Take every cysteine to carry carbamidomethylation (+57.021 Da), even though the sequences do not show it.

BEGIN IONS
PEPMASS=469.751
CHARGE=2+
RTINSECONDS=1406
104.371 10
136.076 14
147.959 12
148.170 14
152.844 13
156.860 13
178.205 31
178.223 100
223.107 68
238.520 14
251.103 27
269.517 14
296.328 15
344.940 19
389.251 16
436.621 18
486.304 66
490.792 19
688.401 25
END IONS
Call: SYTTPK(gg)K
Confidence: 65%
Competing matches: SYTTPKK(gg), probability 25%
The fragments leave the site open.
Taxon: Homo sapiens
Peak assignments, assuming the first:
389.25 y2
486.30 y3
688.40 y5
251.10 b2
223.11 a2
136.08 immonium Y

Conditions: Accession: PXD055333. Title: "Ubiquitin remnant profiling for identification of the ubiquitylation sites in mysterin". Taxonomy: Homo sapiens. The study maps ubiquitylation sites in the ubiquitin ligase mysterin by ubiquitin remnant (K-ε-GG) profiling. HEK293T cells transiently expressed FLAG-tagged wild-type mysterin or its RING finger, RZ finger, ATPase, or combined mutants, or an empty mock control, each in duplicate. The sample: strain: HEK293T; material: cells; genotype: mysterin RING finger mutant (H4014N) overexpression; extract: K-ε-GG ubiquitin remnant peptide enrichment. The sample was digested using trypsin. Fragmentation was carried out by HCD, with Orbitrap Fusion Lumos as the instrument.